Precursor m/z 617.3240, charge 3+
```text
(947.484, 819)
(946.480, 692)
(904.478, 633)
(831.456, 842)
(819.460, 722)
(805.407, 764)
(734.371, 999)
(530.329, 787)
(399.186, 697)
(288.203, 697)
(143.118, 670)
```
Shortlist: {"KFDETIAVDDVSLEIR": "high"}
Elemental formula: C81H132N20O29
Calculated mass: 1848.9469 Da
Precursor mass error: +1.8 ppm
Intensity explained: 75%
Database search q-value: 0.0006
Order not shown by the fragments: K1-I6, D10-S12, L13-E14, I15-R16
Fragment annotation: y2 = 288.203; y4 = 530.329; b6 = 734.371; b7 = 805.407; y7 = 831.456; b8 = 904.478; y8 = 946.480; y8 13C = 947.484

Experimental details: Sample details: material: biological traces on historical clothing; extract: SDS-PAGE single band, trypsin digest. Digestion: trypsin. For these measurements the instrument was Orbitrap Astral.